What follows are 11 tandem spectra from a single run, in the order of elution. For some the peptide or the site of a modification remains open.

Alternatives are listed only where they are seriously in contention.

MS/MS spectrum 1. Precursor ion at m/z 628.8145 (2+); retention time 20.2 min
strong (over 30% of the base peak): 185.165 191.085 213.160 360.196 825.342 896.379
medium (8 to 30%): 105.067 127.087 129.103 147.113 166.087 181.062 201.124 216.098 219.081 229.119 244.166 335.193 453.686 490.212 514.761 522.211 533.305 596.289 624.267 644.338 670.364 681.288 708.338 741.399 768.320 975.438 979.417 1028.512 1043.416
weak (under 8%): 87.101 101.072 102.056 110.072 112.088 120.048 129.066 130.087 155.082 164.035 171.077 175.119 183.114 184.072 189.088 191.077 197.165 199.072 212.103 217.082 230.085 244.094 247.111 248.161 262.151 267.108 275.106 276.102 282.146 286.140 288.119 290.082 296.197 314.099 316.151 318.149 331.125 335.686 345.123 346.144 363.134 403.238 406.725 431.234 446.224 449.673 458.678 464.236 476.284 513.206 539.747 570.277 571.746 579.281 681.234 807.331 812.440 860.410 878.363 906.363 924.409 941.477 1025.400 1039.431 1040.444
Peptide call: VESEAAHGTVTR - 0.90
Modified residues: none
Calculated monoisotopic mass: 1255.6157 Da
Error: -1.0 ppm
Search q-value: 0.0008
Residues whose order the peaks leave open: T9-T11
Fragment matches:
| m/z | ion |
|---|---|
| 670.364 | y6 |
| 514.761 | y10++ |
| 533.305 | y5 |
| 1028.512 | y10 |
| 201.124 | a2 |
| 229.119 | b2 |
| 741.399 | y7 |
| 175.119 | y1 |
| 812.440 | y8 |
| 110.072 | imm. H |
| 102.056 | imm. E |
| 335.686 | y6++ |
| 579.281 | y11++ |
| 570.277 | y11-H2O++ |
| 406.725 | y8++ |
| 316.151 | b3 |
| 112.088 | imm. R-NH3 |
| 476.284 | y4 |
| 941.477 | y9 |

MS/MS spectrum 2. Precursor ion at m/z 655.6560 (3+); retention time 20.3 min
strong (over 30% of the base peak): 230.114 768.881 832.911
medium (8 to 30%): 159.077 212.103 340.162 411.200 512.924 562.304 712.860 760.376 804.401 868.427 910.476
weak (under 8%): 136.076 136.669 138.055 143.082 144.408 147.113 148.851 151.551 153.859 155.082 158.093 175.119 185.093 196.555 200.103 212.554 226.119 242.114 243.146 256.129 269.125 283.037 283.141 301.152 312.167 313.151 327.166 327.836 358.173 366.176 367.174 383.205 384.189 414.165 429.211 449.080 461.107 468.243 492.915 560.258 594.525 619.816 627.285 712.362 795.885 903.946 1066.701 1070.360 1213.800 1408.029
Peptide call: TGAAGAP[Oxidation]GQDGRP[Oxidation]GPPGSVGAR - 0.20; alternatively TGAAGAP[Oxidation]GQDGRPGPP[Oxidation]GSVGAR - 0.20
These differ only in where the modification sits.
Fragment matches, taking the likeliest candidate:
| m/z | ion |
|---|---|
| 768.881 | y16++ |
| 832.911 | y18++ |
| 230.114 | b3 |
| 159.077 | b2 |
| 562.304 | y12++ |
| 868.427 | y19++ |
| 804.401 | y17++ |
| 411.200 | b6-H2O |
| 910.476 | y10 |
| 340.162 | b5-H2O |
| 760.376 | y16-NH3++ |
| 212.103 | b3-H2O |
| 185.093 | internal-AP[Oxidation] |
| 175.119 | y1 |
| 358.173 | b5 |
| 903.946 | y20++ |
| 301.152 | b4 |
| 200.103 | internal-GAA |
| 155.082 | internal-GP |
| 283.141 | b4-H2O |
| 619.816 | y13++ |
| 712.362 | y15++ |
| 429.211 | b6 |
| 242.114 | internal-GAP[Oxidation] |
| 414.165 | internal-P[Oxidation]GQD |
| 143.082 | internal-AA |
| 627.285 | internal-P[Oxidation]GQDGR |
| 313.151 | internal-AGAP[Oxidation] |
| 795.885 | y17-NH3++ |
| 158.093 | y1-NH3 |

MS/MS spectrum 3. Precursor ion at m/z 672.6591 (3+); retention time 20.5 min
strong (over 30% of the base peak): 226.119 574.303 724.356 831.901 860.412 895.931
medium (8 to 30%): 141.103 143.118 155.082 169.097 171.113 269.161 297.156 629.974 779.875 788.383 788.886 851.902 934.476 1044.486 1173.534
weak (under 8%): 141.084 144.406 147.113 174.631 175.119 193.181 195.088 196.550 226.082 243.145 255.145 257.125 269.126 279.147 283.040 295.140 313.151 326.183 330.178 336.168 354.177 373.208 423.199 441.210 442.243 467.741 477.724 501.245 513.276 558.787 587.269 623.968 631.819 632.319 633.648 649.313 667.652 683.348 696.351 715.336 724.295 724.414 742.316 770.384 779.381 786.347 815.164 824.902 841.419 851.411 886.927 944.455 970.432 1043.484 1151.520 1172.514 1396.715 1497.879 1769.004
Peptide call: AGPAGSQGQDGRPGPP[Oxidation]GPSGPR - 0.70
Fragment matches:
| m/z | ion |
|---|---|
| 860.412 | y18++ |
| 724.356 | y15++ |
| 226.119 | b3 |
| 574.303 | y12++ |
| 895.931 | y19++ |
| 831.901 | y17++ |
| 788.886 | y16++ isotope |
| 629.974 | y20+++ |
| 934.476 | y10 |
| 269.161 | a4 |
| 788.383 | y16++ |
| 141.103 | internal-PA-CO |
| 851.902 | y18-NH3++ |
| 169.097 | internal-PA |
| 155.082 | internal-GP |
| 779.875 | y16-NH3++ |
| 297.156 | b4 |
| 851.411 | y18-H2O++ |
| 423.199 | b6-H2O |
| 354.177 | b5 |
| 944.455 | y20++ |
| 441.210 | b6 |
| 632.319 | y13++ isotope |
| 175.119 | y1 |
| 631.819 | y13++ |
| 467.741 | y10++ |
| 886.927 | y19-H2O++ |
| 683.348 | y7 |
| 255.145 | y2-NH3 |
| 779.381 | y16-H2O++ |
| 336.168 | b5-H2O |
| 313.151 | internal-PAGS |
| 326.183 | a5 |
| 279.147 | b4-H2O |
| 513.276 | y5 |

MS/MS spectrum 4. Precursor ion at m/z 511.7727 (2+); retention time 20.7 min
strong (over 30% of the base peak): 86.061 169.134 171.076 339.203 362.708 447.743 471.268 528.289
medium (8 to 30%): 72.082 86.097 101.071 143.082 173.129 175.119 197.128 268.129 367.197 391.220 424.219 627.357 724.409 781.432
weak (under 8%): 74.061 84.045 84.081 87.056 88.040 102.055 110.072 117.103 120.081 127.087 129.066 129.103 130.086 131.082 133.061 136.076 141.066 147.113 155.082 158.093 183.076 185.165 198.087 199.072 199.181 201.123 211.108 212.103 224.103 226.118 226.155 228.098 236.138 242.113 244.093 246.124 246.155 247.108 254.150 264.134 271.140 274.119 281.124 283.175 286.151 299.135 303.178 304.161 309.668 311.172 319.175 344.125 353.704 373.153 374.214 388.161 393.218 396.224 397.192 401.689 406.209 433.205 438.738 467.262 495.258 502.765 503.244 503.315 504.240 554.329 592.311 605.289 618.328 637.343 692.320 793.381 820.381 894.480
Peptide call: GAP[Oxidation]GPVGPAGAR - 0.75
Fragment matches:
| m/z | ion |
|---|---|
| 528.289 | y6 |
| 447.743 | y10++ |
| 362.708 | y8++ |
| 471.268 | y5 |
| 171.076 | internal-P[Oxidation]G |
| 169.134 | internal-PV-CO |
| 724.409 | y8 |
| 627.357 | y7 |
| 101.071 | a2 |
| 197.128 | internal-PV |
| 367.197 | internal-P[Oxidation]GPV |
| 143.082 | internal-P[Oxidation]G-CO |
| 781.432 | y9 |
| 72.082 | imm. V |
| 391.220 | y9++ |
| 424.219 | internal-P[Oxidation]GPVG |
| 175.119 | y1 |
| 268.129 | internal-P[Oxidation]GP |
| 254.150 | internal-GPV |
| 155.082 | internal-GP |
| 129.066 | b2 |
| 127.087 | internal-GP-CO |
| 303.178 | y3 |
| 894.480 | y10 |
| 224.103 | b3-H2O |
| 299.135 | b4 |
| 311.172 | internal-GPVG |
| 374.214 | y4 |
| 226.118 | internal-GPA |
| 242.113 | b3 |
| 495.258 | b6 |
| 286.151 | y3-NH3 |
| 502.765 | prec-H2O++ |
| 271.140 | a4 |
| 158.093 | y1-NH3 |
| 281.124 | b4-H2O |
| 246.155 | y2 |
| 467.262 | a6 |

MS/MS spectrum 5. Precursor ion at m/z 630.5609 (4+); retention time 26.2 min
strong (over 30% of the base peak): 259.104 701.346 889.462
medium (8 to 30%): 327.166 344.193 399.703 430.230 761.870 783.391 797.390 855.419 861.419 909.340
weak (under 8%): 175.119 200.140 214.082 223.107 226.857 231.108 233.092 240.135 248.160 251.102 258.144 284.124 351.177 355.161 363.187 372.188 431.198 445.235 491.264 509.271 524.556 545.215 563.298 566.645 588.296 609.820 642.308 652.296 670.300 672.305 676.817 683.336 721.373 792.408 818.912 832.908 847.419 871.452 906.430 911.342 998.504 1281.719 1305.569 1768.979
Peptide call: GNRGETGPAGRP[Oxidation]GELGAAGPP[Oxidation]GTPGEK - 0.35
Fragment matches:
| m/z | ion |
|---|---|
| 701.346 | y7 |
| 797.390 | b17++ |
| 761.870 | b16++ |
| 861.419 | b19++ |
| 430.230 | y4 |
| 399.703 | y8++ |
| 783.391 | y25+++ |
| 327.166 | internal-TGPA |
| 855.419 | y9 |
| 676.817 | b14++ |
| 832.908 | b18++ |
| 351.177 | y7++ |
| 588.296 | y6 |
| 672.305 | b7 |
| 683.336 | y7-H2O |
| 284.124 | internal-PGE |
| 258.144 | y2-H2O |

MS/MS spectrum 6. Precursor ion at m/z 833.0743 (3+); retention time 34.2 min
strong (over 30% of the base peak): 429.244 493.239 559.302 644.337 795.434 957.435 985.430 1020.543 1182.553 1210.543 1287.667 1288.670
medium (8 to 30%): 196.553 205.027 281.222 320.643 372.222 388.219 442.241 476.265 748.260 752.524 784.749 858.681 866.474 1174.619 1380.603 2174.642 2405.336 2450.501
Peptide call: GDRGETGPSGAPGAP[Oxidation]GPPGAP[Oxidation]GPVGPAGK - 0.35
Fragment matches:
| m/z | ion |
|---|---|
| 985.430 | b11 |
| 559.302 | y13++ |
| 1210.543 | b14 |
| 795.434 | y9 |
| 644.337 | y15++ |
| 1182.553 | a14 |
| 1288.670 | y15 isotope |
| 957.435 | a11 |
| 1287.667 | y15 |
| 1020.543 | y12 |
| 429.244 | y5 |
| 493.239 | internal-PGAP[Oxidation]GP |
| 1380.603 | b16 |
| 1174.619 | y14 |
| 866.474 | y10 |
| 372.222 | y4 |

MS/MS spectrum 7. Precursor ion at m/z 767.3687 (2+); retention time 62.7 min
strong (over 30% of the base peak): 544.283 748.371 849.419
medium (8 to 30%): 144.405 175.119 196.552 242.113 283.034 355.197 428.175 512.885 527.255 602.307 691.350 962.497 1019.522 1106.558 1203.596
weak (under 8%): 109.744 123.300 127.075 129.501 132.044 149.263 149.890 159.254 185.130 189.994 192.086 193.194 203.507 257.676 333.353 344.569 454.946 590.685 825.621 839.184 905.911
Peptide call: GDTGPSGLTGFP[Oxidation]GAAGR - 0.70
Fragment matches:
| m/z | ion |
|---|---|
| 849.419 | y9 |
| 544.283 | y6 |
| 748.371 | y8 |
| 962.497 | y10 |
| 1019.522 | y11 |
| 602.307 | y13++ |
| 691.350 | y7 |
| 1106.558 | y12 |
| 1203.596 | y13 |
| 242.113 | internal-GPS |
| 527.255 | y6-NH3 |
| 355.197 | internal-PSGL |
| 175.119 | y1 |
| 428.175 | b5 |

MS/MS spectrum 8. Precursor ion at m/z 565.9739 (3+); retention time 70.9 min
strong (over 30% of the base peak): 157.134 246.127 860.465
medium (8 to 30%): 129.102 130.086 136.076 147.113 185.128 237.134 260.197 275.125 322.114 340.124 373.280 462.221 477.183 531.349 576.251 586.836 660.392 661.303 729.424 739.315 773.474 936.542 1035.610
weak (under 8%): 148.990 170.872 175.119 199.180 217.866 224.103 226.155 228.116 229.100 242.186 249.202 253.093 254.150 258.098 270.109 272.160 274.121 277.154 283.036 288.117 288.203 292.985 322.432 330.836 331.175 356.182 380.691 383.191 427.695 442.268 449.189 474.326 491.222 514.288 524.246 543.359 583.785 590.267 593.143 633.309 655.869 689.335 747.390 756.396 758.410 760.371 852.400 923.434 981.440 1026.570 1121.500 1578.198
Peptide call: ALSDHHVYLEGTLLK - 0.99
Modified residues: none
Calculated monoisotopic mass: 1694.8992 Da
Error: +0.4 ppm
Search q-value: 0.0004
Residues whose order the peaks leave open: A1-L2, D4-H5
Fragment matches:
| m/z | ion |
|---|---|
| 157.134 | a2 |
| 136.076 | imm. Y |
| 147.113 | y1 |
| 130.086 | y1-NH3 |
| 936.542 | y8 |
| 340.124 | internal-SDH |
| 661.303 | b6 |
| 260.197 | y2 |
| 773.474 | y7 |
| 185.128 | b2 |
| 531.349 | y5 |
| 322.114 | internal-SDH-H2O |
| 477.183 | internal-SDHH |
| 129.102 | y1-H2O |
| 1035.610 | y9 |
| 660.392 | y6 |
| 586.836 | y10++ |
| 237.134 | internal-HV |
| 275.125 | internal-HH |
| 462.221 | b8++ |
| 373.280 | y3 |
| 756.396 | y13++ |
| 923.434 | b8 |
| 760.371 | b7 |
| 254.150 | b3-H2O |
| 633.309 | a6 |
| 242.186 | y2-H2O |
| 474.326 | y4 |
| 524.246 | b5 |
| 747.390 | y13-H2O++ |
| 380.691 | b7++ |
| 253.093 | internal-DH |
| 270.109 | internal-EGT-H2O |
| 277.154 | internal-YL |
| 272.160 | b3 |
| 288.117 | internal-EGT |

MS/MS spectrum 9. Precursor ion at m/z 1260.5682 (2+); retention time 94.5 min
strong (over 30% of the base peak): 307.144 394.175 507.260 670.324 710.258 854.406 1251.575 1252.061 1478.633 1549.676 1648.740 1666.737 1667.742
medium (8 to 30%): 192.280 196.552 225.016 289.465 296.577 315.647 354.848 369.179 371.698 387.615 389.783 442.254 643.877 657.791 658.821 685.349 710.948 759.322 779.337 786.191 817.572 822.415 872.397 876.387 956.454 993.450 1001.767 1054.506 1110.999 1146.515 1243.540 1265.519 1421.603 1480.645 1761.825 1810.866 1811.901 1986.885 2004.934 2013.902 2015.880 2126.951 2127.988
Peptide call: no confident match

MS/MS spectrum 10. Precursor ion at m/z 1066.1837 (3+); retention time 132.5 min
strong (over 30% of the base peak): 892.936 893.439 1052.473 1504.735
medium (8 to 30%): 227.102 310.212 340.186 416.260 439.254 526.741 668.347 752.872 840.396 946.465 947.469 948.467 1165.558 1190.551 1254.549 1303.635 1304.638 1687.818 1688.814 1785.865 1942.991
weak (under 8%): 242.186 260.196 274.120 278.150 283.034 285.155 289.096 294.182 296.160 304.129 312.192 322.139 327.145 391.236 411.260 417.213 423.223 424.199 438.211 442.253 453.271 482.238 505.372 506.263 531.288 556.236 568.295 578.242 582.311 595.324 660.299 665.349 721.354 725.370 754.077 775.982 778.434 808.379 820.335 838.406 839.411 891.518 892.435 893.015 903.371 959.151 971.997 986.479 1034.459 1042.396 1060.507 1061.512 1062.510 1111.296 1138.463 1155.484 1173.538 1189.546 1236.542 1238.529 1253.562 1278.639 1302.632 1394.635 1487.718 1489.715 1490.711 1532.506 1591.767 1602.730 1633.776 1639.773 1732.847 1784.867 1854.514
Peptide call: YASIC[Carbamidomethyl]QM[Oxidation]N[Deamidated]GLVPIVEPEILPDGDHDLQR - 0.98
Modified residues: carbamidomethylation on C5, oxidation on M7 and deamidation on N8
Calculated monoisotopic mass: 3195.5217 Da
Error: +2.4 ppm
Residues whose order the peaks leave open: Y1-S3, I4-G9, P12-I13, P16-E17, P20-D21, G22-D23, L26-R28
Fragment matches:
| m/z | ion |
|---|---|
| 1052.473 | y9 |
| 1504.735 | y13 |
| 439.254 | internal-PIVE |
| 840.396 | y7 |
| 340.186 | internal-PEI |
| 1254.549 | b11 |
| 668.347 | y5 |
| 1165.558 | y10 |
| 310.212 | internal-LVP |
| 1942.991 | y17 |
| 526.741 | y9++ |
| 1190.551 | b11-CH4SO |
| 416.260 | y3 |
| 752.872 | y13++ |
| 1633.776 | y14 |
| 971.997 | y17++ |
| 1236.542 | b11-H2O |
| 1278.639 | y11 |
| 322.139 | b3 |
| 1732.847 | y15 |
| 665.349 | internal-PIVEPE |
| 453.271 | internal-PEIL |
| 1060.507 | prec-NH3+++ |
| 1155.484 | b10 |
| 1042.396 | b9 |
| 531.288 | y4 |
| 304.129 | b3-H2O |
| 417.213 | b4-H2O |
| 1138.463 | b10-NH3 |
| 1034.459 | y9-H2O |
| 1487.718 | y13-NH3 |

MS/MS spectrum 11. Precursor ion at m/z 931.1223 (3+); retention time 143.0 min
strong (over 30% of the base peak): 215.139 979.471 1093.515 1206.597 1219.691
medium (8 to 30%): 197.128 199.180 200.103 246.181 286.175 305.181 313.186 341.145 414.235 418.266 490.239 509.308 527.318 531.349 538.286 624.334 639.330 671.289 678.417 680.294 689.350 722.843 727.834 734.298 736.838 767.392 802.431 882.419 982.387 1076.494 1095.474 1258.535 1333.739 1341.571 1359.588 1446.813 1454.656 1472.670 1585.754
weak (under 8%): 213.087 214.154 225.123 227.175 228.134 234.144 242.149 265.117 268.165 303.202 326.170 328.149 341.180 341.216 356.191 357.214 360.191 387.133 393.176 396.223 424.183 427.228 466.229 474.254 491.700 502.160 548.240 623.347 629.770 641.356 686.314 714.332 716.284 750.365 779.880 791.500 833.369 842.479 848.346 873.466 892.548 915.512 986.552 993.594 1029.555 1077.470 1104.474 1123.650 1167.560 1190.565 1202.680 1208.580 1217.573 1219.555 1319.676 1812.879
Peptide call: C[Pyro-carbamidomethyl]KDDELTHIYTLILNPDQTYEVK - 0.70
Fragment matches:
| m/z | ion |
|---|---|
| 979.471 | y8 |
| 1093.515 | y9 |
| 215.139 | internal-LT |
| 1206.597 | y10 |
| 1472.670 | b12 |
| 671.289 | b11-H2O++ |
| 490.239 | y8++ |
| 727.834 | b12-H2O++ |
| 341.145 | internal-PDQ |
| 1095.474 | b9 |
| 982.387 | b8 |
| 736.838 | b12++ |
| 1341.571 | b11-H2O |
| 538.286 | y4 |
| 767.392 | y6 |
| 1359.588 | b11 |
| 1258.535 | b10 |
| 882.419 | y7 |
| 1585.754 | b13 |
| 680.294 | b11++ |
| 639.330 | y5 |
| 246.181 | y2 |
| 197.128 | internal-LT-H2O |
| 199.180 | internal-LI-CO |
| 1454.656 | b12-H2O |
| 1076.494 | y9-NH3 |
| 734.298 | internal-PDQTYE |
| 1319.676 | y11 |
| 228.134 | internal-LN |
| 227.175 | internal-LI |
| 387.133 | b3 |
| 491.700 | b8++ |
| 629.770 | b10++ |
| 502.160 | b4 |
| 750.365 | y6-NH3 |
| 393.176 | internal-QTY |
| 1812.879 | b15 |
| 341.216 | internal-ILN |
| 265.117 | internal-YT |
| 1077.470 | b9-H2O |
| 548.240 | b9++ |
| 357.214 | y3-H2O |
| 213.087 | internal-PD |

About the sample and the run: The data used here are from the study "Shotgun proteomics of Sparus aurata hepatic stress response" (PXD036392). The sample comes from Sparus aurata. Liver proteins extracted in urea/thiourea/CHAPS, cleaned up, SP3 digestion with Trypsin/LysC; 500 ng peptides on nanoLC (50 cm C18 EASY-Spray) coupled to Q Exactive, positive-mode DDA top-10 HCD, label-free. Experimental condition: material: liver; trial: net handling; time: 45 days. The proteins were cleaved with trypsin. MS used: Q Exactive.